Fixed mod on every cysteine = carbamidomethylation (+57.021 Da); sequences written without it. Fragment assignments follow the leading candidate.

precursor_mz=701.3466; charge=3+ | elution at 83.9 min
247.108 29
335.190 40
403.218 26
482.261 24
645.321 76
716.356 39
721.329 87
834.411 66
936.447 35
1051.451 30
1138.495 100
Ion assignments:
y10	1138.495
b6-NH3	721.329
y5	645.321
b7-NH3	834.411
y3	335.190
y6	716.356
y8	936.447
y9	1051.451
y4	482.261
Peptide call: QYNGKFILSDGYAYFTSK
Posterior probability: 90%
Molecular formula: C99H140N22O29; Theoretical neutral mass: 2101.0157 Da; Matched intensity: 90%; Backbone bonds with an ion: 7 of 17; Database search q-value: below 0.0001; Source protein: MFS transporter (IGS65_006205, A0AAX1K0G0); Location: 291-308; Protein's organism: Streptococcus mutans; Order taken from the database: Q1-L8, G11-Y12, T16-K18

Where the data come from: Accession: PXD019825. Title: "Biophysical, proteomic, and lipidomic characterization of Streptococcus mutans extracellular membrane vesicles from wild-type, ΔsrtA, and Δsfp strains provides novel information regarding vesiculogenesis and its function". Origin (species): Streptococcus mutans serotype C. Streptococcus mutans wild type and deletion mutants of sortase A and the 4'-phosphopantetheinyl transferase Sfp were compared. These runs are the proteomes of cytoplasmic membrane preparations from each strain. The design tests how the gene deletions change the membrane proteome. Sample conditions: material: cytoplasmic membrane; medium: Terleckyj defined medium; genotype: sfp deletion. Proteolytic enzyme: trypsin. Spectra from Q Exactive HF.